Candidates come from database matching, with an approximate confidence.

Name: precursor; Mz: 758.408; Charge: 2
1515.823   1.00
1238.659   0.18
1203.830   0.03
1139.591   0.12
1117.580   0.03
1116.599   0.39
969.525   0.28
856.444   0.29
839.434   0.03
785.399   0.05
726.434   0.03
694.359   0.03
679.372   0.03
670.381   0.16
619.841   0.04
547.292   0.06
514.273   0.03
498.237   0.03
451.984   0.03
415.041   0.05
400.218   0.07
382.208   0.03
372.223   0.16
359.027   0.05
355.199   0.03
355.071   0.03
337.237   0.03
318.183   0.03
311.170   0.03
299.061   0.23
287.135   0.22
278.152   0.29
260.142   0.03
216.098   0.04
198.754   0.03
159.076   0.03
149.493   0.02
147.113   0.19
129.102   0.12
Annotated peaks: y1 (147.113), y2 (278.152), y4 (514.273), y5 (670.381), y6 (785.399), y7 (856.444), y8 (969.525), y9 (1116.599), y12 2+ (679.372), b2 (159.076), b4 (287.135), b5 (400.218), b6 (547.292), b11 (1139.591), b12 (1238.659), b12 2+ (619.841), y1-H2O (129.102), y2-H2O (260.142), b5-H2O (382.208), a5 (372.223), int(SAG) (216.098), int(GLF) (318.183)
Putative IDs:
  ASAGLFIADRHVMK - 99%
Mods: none; Elemental formula: C67H110N20O18S; Theoretical neutral mass: 1514.8028 Da; Matched intensity: 63%; Bonds covered: 11 of 13; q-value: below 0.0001; From protein: Proteasome subunit beta (psmB2, A0A060HI51); Residues: 39-52; Organism: Nitrososphaera viennensis; Neutral mass: 1514.801 Da

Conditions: Biological source: Nitrososphaera viennensis EN76. Sample conditions: strain: EN76; material: cells; treatment: copper limitation (TETA chelator); time: 13 days; extract: TRIzol protein extract. For digestion, trypsin was used. Spectrometer: Q Exactive Plus. Peaks come from MaxQuant's processed lists, in which most multiply charged fragments are given as 1+.